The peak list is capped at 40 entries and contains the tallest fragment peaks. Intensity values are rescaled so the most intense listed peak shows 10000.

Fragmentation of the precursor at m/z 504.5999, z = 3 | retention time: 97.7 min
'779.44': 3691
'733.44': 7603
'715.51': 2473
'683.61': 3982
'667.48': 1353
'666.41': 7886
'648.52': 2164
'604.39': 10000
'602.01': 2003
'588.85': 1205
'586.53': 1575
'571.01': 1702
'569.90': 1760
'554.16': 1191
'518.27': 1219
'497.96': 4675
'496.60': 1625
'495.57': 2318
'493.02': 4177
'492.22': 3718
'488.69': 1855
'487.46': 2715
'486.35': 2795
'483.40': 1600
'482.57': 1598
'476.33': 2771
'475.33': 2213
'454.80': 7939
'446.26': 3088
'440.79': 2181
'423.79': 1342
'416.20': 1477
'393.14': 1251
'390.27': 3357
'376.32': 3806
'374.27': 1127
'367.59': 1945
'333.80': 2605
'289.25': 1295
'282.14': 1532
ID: [Delta:H(2)C(2)]-IGHFANIEETLNK
Certainty: 0.75
Fragment matches:
y3 +LNK 374.27
y4 +T 475.33
y5 +E 604.39
y6 +E 733.44
y7^2+ +I 423.79
b6 666.41
b6^2+ 333.80
b7 +I 779.44
b7^2+ 390.27
b8^2+ +E 454.80
b10^2+ +ET 569.90
b12^2+ +LN 683.61
b6 M+1 667.48

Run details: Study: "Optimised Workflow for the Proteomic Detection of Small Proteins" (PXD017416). Sample: Bacillus subtilis subsp. subtilis str. 168. Conditions of this sample: strain: 168 trp+; material: cells; extract: trypsin digest; method: LTQ Orbitrap Elite, CID. Digest: trypsin. These are CID spectra. MS2 resolution: low (0.5 m/z tolerance).